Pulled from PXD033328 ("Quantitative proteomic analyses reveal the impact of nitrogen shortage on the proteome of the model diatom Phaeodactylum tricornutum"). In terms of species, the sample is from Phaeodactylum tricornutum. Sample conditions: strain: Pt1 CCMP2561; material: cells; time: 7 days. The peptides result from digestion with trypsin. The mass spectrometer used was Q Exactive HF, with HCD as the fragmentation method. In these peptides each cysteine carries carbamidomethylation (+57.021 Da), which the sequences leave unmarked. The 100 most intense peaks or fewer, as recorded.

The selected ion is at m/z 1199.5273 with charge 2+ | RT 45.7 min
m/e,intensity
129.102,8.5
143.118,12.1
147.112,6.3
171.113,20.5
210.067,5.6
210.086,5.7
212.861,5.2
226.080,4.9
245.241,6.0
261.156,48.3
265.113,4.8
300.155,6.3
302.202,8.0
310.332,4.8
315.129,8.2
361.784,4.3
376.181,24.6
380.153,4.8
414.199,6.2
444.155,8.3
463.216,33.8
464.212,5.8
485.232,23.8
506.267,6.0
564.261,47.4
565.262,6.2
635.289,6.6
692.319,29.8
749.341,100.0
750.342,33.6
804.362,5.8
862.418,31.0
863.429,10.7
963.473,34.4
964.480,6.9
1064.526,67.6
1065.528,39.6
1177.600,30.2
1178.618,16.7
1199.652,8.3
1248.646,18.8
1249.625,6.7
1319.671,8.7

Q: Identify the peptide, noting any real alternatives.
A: {"AVENAM[+15.9949]DGCDAAITTLGGATSDGGK": "99%"}

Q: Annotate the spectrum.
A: 129.102 [y1-18], 143.118 [a2], 147.112 [y1], 171.113 [b2], 261.156 [y3], 300.155 [b3], 315.129 [internal-ENA], 376.181 [y4], 414.199 [b4], 463.216 [y5], 485.232 [b5], 564.261 [y6], 565.262 [y6 M+1], 635.289 [y7], 692.319 [y8], 749.341 [y9], 750.342 [y9 M+1], 862.418 [y10], 863.429 [y10 M+1], 963.473 [y11], 964.480 [y11 M+1], 1064.526 [y12], 1065.528 [y12 M+1], 1177.600 [y13], 1248.646 [y14], 1319.671 [y15]

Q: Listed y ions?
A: y1, y3, y4, y5, y6, y7, y8, y9, y10, y11, y12, y13, y14 and y15.

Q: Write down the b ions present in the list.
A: b2, b3, b4 and b5.

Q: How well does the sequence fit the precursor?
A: Calculated m/z: 1199.5285; error: -1.0 ppm.

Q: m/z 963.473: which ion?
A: The signal at m/z 963.473 corresponds to y11, namely the last 11 residues (TLGGATSDGGK), charge 1+.